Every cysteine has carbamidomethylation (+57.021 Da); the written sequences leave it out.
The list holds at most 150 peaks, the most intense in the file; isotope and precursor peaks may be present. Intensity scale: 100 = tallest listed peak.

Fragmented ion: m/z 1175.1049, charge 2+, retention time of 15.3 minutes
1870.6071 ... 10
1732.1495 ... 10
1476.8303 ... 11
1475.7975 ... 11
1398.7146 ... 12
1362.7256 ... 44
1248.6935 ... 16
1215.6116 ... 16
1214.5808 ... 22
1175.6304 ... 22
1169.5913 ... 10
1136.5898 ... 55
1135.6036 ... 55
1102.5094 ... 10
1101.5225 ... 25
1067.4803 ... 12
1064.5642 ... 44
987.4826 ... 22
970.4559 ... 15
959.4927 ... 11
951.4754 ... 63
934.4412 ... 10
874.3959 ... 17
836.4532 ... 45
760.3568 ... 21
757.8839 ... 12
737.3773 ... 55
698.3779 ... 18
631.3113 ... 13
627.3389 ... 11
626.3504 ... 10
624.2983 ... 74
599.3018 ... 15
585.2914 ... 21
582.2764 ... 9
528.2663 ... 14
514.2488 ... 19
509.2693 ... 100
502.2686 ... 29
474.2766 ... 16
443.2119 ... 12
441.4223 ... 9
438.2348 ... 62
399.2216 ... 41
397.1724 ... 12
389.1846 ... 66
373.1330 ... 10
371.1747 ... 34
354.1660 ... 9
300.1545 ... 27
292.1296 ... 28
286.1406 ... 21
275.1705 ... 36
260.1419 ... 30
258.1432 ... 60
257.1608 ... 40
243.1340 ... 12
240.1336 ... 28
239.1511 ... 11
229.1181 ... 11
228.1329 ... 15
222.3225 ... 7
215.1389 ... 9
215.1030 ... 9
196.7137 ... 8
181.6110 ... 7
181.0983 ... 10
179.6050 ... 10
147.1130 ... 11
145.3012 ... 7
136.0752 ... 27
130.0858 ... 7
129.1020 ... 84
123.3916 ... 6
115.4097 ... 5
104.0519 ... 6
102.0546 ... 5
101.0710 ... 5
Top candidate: MKELEENLNIAIDVIDAYQK
Estimated confidence: 0.99
Modified residues: none | Theoretical neutral mass: 2348.1934 Da | Intensity explained: 75% | Bonds covered: 18 of 19 | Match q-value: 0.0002 | Neutral mass: 2348.195 Da | Order taken from the database: M1-K2
Peak annotations:
m/z 509.2693: y4
m/z 129.1020: y1-H2O
m/z 624.2983: y5
m/z 389.1846: b3
m/z 951.4754: y8
m/z 438.2348: y3
m/z 258.1432: y2-NH3
m/z 737.3773: y6
m/z 1135.6036: y10
m/z 836.4532: y7
m/z 1064.5642: y9
m/z 1362.7256: y12
m/z 399.2216: internal AIDV
m/z 257.1608: y2-H2O
m/z 275.1705: y2
m/z 371.1747: b3-H2O
m/z 260.1419: b2
m/z 502.2686: b4
m/z 292.1296: internal YQ
m/z 136.0752: Y immonium
m/z 300.1545: internal AID
m/z 1101.5225: b9
m/z 987.4826: b8
m/z 760.3568: b6
m/z 874.3959: b7
m/z 474.2766: a4
m/z 1248.6935: y11
m/z 599.3018: b10-NH3 2+
m/z 228.1329: internal NL
m/z 970.4559: b8-NH3
m/z 631.3113: b5
m/z 1398.7146: b12
m/z 443.2119: internal DVID
m/z 243.1340: internal EL
m/z 147.1130: y1
m/z 1475.7975: y13
m/z 229.1181: internal ID
m/z 934.4412: y8-NH3
m/z 373.1330: internal EEN
m/z 215.1030: internal DV
m/z 215.1389: internal EL-CO
m/z 130.0858: y1-NH3
m/z 104.0519: M immonium
m/z 102.0546: E immonium
m/z 101.0710: Q immonium

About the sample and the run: Protein cleavage by trypsin. Data acquired on Orbitrap Fusion Lumos.